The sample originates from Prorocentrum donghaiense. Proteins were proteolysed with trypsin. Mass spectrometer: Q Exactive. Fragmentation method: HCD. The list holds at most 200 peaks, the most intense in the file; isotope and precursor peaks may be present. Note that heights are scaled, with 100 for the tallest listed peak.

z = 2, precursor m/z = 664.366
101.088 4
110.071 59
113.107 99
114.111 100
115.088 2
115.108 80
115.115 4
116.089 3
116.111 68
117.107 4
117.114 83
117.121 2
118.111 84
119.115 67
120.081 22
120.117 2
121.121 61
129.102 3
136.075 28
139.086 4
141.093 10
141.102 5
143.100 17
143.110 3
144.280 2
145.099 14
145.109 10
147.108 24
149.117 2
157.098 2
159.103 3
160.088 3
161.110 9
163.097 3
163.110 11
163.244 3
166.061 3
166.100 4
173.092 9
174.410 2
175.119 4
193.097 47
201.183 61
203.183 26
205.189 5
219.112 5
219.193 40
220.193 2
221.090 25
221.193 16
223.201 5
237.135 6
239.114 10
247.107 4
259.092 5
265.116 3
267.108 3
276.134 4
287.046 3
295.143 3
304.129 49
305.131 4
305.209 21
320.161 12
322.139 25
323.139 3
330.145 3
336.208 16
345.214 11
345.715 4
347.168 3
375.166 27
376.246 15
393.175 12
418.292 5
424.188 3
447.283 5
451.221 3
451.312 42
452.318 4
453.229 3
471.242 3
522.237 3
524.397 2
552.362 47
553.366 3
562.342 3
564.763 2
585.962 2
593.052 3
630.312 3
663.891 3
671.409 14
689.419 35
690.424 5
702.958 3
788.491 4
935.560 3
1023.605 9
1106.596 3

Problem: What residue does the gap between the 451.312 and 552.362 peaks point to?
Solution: That is a gap of 101.050, so it matches threonine (T) (residue mass 101.048).

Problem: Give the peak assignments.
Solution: y1 451.312, y2 552.362, y3 689.419, y4 788.491, y5 935.560, b2 221.090, b3 322.139, b4 393.175, y3-H2O 671.409, b3-H2O 304.129, b4-H2O 375.166, b5-H2O 522.237, a2 193.097, internal TA 173.092, internal AF 219.112, internal VH 237.135, internal HT 239.114, internal YT-H2O 247.107, internal YT 265.116, internal TAF 320.161, immonium H 110.071, immonium Y 136.075, whole tag 305.209, tag reporter 113.107, tag reporter 114.111, tag reporter 115.108, tag reporter 115.115, tag reporter 116.111, tag reporter 117.107, tag reporter 117.114, tag reporter 117.121, tag reporter 118.111, tag reporter 119.115, tag reporter 120.117, tag reporter 121.121, b3-H2O+i 305.131, b3+i 323.139, y1+i 452.318, y2+i 553.366, y3+i 690.424

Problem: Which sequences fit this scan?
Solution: GYTAFVHTK[+304.2054], confident, 99%